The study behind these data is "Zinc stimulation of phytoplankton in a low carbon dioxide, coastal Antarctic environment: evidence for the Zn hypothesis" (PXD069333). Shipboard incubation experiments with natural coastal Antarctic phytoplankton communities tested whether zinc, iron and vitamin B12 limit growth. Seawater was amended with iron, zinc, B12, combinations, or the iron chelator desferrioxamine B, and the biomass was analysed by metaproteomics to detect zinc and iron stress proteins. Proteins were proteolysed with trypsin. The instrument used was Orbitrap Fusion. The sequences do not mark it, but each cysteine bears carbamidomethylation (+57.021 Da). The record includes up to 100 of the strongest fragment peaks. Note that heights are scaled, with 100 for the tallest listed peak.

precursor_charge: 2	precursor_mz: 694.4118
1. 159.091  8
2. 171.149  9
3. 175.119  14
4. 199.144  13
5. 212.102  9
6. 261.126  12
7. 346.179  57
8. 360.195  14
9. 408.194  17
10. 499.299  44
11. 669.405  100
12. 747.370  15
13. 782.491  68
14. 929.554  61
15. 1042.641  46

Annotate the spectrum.
171.149 a2+ | 175.119 y1+ | 199.144 b2+ | 212.102 internal PN | 261.126 internal M[Oxidation]L | 346.179 b3+ | 360.195 internal VM[Oxidation]L | 408.194 internal M[Oxidation]LF | 499.299 y4+ | 669.405 y6+ | 782.491 y7+ | 929.554 y8+ | 1042.641 y9+

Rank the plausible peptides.
* VVM[Oxidation]LFLGLPNIR - 0.99